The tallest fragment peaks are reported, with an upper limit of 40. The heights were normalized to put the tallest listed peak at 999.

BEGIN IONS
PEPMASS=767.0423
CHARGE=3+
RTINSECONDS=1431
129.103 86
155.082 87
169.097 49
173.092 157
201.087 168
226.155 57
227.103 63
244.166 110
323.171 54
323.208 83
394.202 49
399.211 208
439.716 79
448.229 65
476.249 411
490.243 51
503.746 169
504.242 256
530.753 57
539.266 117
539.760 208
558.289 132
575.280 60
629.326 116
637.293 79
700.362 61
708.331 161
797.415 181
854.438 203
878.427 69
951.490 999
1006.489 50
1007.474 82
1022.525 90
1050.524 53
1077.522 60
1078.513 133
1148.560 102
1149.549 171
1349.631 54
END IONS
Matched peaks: 244.166 -> y2 +PK, 558.289 -> y6, 629.326 -> y7 +A, 700.362 -> y8 +A, 797.415 -> y9 +P, 399.211 -> y9^2+, 854.438 -> y10 +G, 951.490 -> y11 +P, 476.249 -> y11^2+, 1022.525 -> y12 +A, 201.087 -> b2 +AE, 1077.522 -> b10, 539.266 -> b10^2+, 129.103 -> y1-18, 226.155 -> y2-18, 530.753 -> b10-17^2+, 173.092 -> a2, 155.082 -> PG internal, 169.097 -> AP internal, 227.103 -> EP internal, 323.171 -> APGP internal, 323.208 -> PPK internal
Top hit: AEPPKAPEQEQ[Deamidated]AAPGPAAGGEAPK
Est. probability: 55%
Could also be: AEPPKAPEQ[Deamidated]EQAAPGPAAGGEAPK, 25%; other, 20%
The fragments leave the site open.

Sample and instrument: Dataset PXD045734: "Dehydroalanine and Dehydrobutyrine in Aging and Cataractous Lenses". Biological source: Homo sapiens. Recorded for this sample: material: lens fiber cells; extract: urea-insoluble fraction. The protease here was trypsin. Spectra were acquired by HCD fragmentation; the instrument was Q Exactive.